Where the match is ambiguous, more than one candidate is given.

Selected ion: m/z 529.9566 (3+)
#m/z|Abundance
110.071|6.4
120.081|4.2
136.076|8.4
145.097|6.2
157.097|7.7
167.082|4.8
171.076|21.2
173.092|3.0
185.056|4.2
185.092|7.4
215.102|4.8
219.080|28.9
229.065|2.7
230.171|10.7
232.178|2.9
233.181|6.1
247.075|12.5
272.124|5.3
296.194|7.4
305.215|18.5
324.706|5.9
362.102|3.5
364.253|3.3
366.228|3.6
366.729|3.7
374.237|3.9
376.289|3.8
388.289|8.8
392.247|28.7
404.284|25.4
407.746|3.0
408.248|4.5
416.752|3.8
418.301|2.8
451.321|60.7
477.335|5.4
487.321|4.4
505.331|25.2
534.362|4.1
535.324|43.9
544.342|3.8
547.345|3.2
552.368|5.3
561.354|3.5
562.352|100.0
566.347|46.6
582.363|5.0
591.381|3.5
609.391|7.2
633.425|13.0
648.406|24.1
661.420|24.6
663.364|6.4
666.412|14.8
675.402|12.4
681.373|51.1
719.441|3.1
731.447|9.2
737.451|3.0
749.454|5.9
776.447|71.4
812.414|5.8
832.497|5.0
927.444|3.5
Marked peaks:
451.321  y1+ +K(+304.21)
566.347  y2+ +D
681.373  y3+ +D
812.414  y4+ +M
927.444  y5+ +D
392.247  b1+ +(+304.21)-S
505.331  b2+ +L
562.352  b3+ +G
661.420  b4+ +V
776.447  b5+ +D
663.364  y3-H2O+
487.321  b2-H2O+
544.342  b3-H2O+
364.253  a1+
477.335  a2+
534.362  a3+
633.425  a4+
157.097  int GV
215.102  int VD
219.080  int DM-CO
247.075  int DM
272.124  int GVD
362.102  int DMD
305.215  tag ion
Putative peptide: (+304.21)-SLGVDMDDK(+304.21) 0.99
Modified residues: a TMTpro tag on the N-terminus and a TMTpro tag on K9; Calculated monoisotopic mass: 1586.8471 Da; Precursor mass error: +0.5 ppm; Protein match: GTP-binding protein 4 (GTPBP4, Q9BZE4); Protein positions: 526-534; Taxon: Homo sapiens; Order not shown by the fragments: none

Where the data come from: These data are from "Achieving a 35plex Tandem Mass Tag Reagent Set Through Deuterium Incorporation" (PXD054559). Organism(s): Homo sapiens. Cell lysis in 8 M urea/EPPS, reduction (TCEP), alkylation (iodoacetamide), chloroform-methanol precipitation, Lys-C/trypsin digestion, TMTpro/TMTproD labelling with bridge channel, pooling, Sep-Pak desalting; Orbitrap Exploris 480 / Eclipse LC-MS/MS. Recorded for this sample: material: cells. The protease here was trypsin. The spectra were recorded with HCD fragmentation.